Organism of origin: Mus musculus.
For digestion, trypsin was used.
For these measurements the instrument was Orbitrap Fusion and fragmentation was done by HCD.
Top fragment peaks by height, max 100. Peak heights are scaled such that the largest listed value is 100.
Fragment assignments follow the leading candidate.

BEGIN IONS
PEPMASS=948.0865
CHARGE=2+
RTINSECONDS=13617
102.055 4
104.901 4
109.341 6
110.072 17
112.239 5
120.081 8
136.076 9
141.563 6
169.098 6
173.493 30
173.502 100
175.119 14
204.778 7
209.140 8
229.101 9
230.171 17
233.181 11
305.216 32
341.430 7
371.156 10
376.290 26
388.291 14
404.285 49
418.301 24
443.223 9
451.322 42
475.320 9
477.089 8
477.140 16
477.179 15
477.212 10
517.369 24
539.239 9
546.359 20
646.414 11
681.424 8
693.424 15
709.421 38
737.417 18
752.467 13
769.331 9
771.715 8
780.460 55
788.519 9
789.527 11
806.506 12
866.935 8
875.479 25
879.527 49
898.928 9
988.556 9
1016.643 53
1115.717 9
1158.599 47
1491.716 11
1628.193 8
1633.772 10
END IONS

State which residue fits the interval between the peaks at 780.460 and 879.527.
A difference of 99.067 is observed; it matches valine (V), residue mass 99.068.

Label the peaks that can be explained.
y1 +K[TMTpro] (451.322); y3 +NQ (693.424); y4 +I (806.506); y6 +PI (1016.643); y7 +V (1115.717); b1 +[TMTpro]-L (418.301); b2 +Q (546.359); b3 +Y (709.421); b4 +A (780.460); b5 +V (879.527); a3 (681.424); a4 (752.467); immonium Y (136.076); cleaved tag (305.216)

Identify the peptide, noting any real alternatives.
[TMTpro]-LQYAVPIINQK[TMTpro], firm, 99%

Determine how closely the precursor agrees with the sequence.
The expected m/z is 948.0841, making the error +2.5 ppm.

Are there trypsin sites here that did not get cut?
None.

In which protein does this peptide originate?
Kinesin family member 13B (Kif13b, A0A286YCV9), residues 816 to 826.

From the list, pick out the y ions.
y1, y3, y4, y6 and y7.